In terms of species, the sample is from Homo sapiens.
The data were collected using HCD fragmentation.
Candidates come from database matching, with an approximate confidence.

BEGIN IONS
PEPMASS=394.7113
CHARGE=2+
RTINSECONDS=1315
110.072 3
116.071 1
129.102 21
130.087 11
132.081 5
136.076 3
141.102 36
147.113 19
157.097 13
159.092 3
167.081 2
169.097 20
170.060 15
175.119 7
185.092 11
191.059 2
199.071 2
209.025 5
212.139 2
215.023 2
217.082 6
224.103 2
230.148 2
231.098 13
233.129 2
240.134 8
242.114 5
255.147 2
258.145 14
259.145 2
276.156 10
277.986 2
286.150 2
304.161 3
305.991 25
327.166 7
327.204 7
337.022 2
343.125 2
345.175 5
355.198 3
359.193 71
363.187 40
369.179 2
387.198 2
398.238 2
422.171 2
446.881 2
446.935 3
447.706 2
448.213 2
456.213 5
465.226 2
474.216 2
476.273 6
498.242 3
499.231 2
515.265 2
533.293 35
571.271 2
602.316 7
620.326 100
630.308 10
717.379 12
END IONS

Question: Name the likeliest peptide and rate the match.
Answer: APSGISEK (very strong, 99%)

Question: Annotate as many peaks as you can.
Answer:
620.326: y6+
359.193: y7++
363.187: y3+
141.102: a2+
533.293: y5+
129.102: y1-H2O+
169.097: b2+
147.113: y1+
258.145: y2-H2O+
157.097: internal PS-CO
717.379: y7+
185.092: internal PS
130.087: y1-NH3+
276.156: y2+
602.316: y6-H2O+
476.273: y4+
217.082: internal SE
345.175: y3-H2O+
242.114: internal PSG
355.198: internal PSGI
571.271: internal PSGISE
224.103: internal PSG-H2O
167.081: internal PS-H2O
199.071: internal SE-H2O